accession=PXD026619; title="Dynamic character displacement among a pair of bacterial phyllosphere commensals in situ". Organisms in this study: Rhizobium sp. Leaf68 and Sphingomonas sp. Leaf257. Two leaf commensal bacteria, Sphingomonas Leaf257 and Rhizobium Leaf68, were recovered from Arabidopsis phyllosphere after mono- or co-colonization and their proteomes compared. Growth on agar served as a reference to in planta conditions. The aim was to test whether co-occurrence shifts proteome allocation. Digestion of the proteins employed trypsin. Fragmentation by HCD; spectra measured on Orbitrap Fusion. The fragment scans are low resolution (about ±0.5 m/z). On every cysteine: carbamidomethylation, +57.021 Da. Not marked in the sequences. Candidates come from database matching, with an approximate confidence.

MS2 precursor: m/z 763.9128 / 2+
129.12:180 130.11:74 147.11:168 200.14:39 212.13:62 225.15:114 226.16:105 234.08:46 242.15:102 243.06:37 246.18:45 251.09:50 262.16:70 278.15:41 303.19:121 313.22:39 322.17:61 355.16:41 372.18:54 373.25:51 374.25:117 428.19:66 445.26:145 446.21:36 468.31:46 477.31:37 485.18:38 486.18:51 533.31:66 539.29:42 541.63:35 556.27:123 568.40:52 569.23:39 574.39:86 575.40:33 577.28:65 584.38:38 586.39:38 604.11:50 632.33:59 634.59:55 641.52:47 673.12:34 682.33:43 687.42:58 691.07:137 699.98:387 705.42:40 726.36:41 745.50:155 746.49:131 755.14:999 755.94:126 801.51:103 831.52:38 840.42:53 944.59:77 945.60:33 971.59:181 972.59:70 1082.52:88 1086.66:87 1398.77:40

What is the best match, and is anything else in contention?
KPNTDGLNLEAAGVK (99%)

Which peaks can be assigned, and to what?
129.12: y1-H2O, 147.11: y1, 226.16: b2, 246.18: y2, 303.19: y3, 322.17: b3-H2O, 374.25: y4, 428.19: y5-NH3, 445.26: y5, 446.21: y5 isotope, 539.29: b5-NH3, 556.27: b5, 574.39: y6, 575.40: y6 isotope, 687.42: y7, 691.07: b14^2 or y14-H2O^2, 699.98: y14^2, 726.36: b7, 755.14: prec-H2O^2, 801.51: y8, 840.42: b8, 971.59: y10, 972.59: y10 isotope, 1082.52: b10, 1086.66: y11, 1398.77: y14